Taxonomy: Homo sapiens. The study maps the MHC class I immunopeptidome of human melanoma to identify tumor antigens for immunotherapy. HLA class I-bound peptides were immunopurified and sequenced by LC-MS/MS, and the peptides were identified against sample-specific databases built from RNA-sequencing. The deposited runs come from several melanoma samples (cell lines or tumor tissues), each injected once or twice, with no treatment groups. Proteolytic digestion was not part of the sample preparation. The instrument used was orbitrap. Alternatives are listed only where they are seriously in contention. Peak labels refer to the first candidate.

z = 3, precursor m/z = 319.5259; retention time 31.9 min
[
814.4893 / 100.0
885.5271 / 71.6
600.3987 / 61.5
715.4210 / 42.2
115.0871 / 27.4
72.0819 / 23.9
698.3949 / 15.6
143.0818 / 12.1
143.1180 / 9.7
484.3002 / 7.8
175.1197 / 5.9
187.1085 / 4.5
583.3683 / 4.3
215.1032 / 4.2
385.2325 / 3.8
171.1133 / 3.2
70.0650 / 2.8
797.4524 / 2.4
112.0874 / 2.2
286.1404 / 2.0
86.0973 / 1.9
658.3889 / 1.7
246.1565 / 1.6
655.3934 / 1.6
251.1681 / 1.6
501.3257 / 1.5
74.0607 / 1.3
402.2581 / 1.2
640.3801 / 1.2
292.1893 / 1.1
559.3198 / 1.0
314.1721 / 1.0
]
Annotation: y1 (175.1197), y2 (246.1565), y3 (402.2581), y4 (501.3257), y4^2+ (251.1681), y5 (600.3987), y6 (715.4210), y7 (814.4893), y8 (885.5271), b2 (143.0818), y3-NH3 (385.2325), y4-NH3 (484.3002), y5-NH3 (583.3683), y5-NH3^2+ (292.1893), y6-NH3 (698.3949), a2 (115.0871), internal AV-CO (143.1180), internal AV (171.1133), internal VD-CO (187.1085), internal VD (215.1032), internal AVD (286.1404), internal VDV (314.1721), immonium V (72.0819), immonium R-NH3 (112.0874)
Possible peptides:
* AAVDVVRAR (99%)
Elemental formula: C40H73N15O12
Calculated mass: 955.5563 Da
Bond coverage: 8 of 8
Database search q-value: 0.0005
Taxon: Homo sapiens
Observed mass: 955.556 Da
Stretches of unproven order: none